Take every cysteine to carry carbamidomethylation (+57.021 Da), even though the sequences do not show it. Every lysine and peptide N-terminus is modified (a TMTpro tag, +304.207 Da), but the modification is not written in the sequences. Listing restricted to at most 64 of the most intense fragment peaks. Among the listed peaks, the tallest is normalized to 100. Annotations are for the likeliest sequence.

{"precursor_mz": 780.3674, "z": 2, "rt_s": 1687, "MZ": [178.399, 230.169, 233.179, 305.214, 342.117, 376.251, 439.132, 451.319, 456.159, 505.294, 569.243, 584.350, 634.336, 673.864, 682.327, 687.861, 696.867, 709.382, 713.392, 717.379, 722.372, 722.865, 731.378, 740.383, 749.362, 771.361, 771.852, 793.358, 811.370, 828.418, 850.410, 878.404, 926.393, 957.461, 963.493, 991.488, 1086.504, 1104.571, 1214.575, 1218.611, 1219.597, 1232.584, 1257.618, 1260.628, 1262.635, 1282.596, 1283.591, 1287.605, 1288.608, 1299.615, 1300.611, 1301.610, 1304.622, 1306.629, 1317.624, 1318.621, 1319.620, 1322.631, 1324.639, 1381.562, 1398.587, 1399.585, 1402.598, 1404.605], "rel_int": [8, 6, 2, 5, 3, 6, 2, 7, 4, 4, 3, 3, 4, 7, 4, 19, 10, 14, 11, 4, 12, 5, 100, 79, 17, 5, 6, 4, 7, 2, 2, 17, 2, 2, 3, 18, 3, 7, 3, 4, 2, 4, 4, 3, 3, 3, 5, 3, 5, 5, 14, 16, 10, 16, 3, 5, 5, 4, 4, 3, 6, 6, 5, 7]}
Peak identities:
mz,ion
305.214,cleaved tag
342.117,y2
376.251,b1
439.132,y3-NH3
456.159,y3
505.294,b2
569.243,y4
584.350,y5-H3PO4
634.336,b3
682.327,y5
687.861,b9 2+
713.392,y6-H3PO4
731.378,parent-H3PO4 2+
749.362,b4
771.361,parent-H2O 2+
771.852,parent-NH3 2+
793.358,y6-H2O
811.370,y6
828.418,y7-H3PO4
850.410,a5
878.404,b5
926.393,y7
957.461,y8-H3PO4
963.493,a6
991.488,b6
1086.504,y9-H3PO4
1104.571,b7
1218.611,b8
Putative peptide: AEEDEILNRS[+79.9663]
How sure: 0.99
Modified residues: phosphorylation on S10
Chemical formula: C55[13C]7H104N15[15N]2O27P
Theoretical neutral mass: 1558.7201 Da
Precursor error: +0.1 ppm
Explained intensity: 47%
Taxon: Homo sapiens
Precursor neutral mass: 1558.720 Da

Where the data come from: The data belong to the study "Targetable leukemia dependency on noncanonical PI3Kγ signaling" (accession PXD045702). Species sampled: Homo sapiens. Sample details: extract: phosphopeptide enrichment (Fe-NTA). Cleaved with trypsin. Fragmentation was carried out by HCD, with Orbitrap Fusion Lumos as the instrument.